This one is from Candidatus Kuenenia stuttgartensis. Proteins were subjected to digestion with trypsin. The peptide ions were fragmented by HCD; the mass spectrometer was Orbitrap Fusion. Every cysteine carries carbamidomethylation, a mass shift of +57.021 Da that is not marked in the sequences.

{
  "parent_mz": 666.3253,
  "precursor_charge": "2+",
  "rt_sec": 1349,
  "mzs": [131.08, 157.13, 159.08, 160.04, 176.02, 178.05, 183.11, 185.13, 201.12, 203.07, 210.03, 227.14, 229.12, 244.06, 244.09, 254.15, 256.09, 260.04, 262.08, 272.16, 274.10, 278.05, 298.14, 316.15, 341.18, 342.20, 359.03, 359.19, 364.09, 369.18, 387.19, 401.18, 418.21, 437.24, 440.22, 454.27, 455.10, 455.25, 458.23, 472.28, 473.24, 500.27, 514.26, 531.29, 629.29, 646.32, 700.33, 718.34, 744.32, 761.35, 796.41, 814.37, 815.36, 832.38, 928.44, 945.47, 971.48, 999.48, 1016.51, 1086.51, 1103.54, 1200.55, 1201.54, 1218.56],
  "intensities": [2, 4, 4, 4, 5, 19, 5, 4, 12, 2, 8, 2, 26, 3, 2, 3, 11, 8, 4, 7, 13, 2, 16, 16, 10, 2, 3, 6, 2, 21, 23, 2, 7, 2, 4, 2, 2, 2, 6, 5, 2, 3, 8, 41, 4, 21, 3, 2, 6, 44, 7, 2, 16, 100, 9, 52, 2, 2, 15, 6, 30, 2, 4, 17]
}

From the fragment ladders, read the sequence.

The precursor's neutral mass is 1330.636 Da, given m/z 666.3253 and charge 2+.

For the y series, read from the C-terminus and start from water plus a proton (19.018):
y(n) 418.21: +399.19 = a gap of unknown composition
y(n) 531.29: +113.08 = L/I
y(n) 646.32: +115.03 = D
y(n) 761.35: +115.03 = D
y(n) 832.38: +71.03 = A
y(n) 945.47: +113.09 = L/I
y(n) 1016.51: +71.04 = A
y(n) 1103.54: +87.03 = S
y(n) 1218.56: +115.02 = D
Mass difference, last y ion to MH+: 113.08 = L/I

b series (read from the N-terminus; start 1.007, a proton):
b2 229.12: +228.11 = perhaps D + L/I, or E + V, or M + P (order unknown)
b3 316.15: +87.03 = S
b4 387.19: +71.04 = A
b5 500.27: +113.08 = L/I

Putting the steps together: LDSALADDL<gap 399.19>. This is not a full sequence. Any L could be I.

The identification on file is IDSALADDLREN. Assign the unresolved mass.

399.19 = REN (calculated 399.187)
Total: 1330.636 Da calculated, 1330.636 Da from the precursor.

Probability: 99%
Annotated peaks:
131.08  internal SA-CO
157.13  internal AL-CO
159.08  internal SA
185.13  internal AL
201.12  a2
203.07  internal DS
229.12  b2
244.09  y2-H2O
254.15  internal SAL-H2O
256.09  internal DSA-H2O
272.16  internal SAL
274.10  internal DSA
298.14  b3-H2O
316.15  b3
359.19  a4
369.18  b4-H2O
387.19  b4
401.18  y3-NH3
418.21  y3
472.28  a5
473.24  y8 2+
500.27  b5
514.26  y4-NH3
531.29  y4
629.29  y5-NH3
646.32  y5
744.32  y6-NH3
761.35  y6
814.37  y7-H2O
815.36  y7-NH3
832.38  y7
928.44  y8-NH3
945.47  y8
999.48  y9-NH3
1016.51  y9
1086.51  y10-NH3
1103.54  y10
1200.55  y11-H2O
1201.54  y11-NH3
1218.56  y11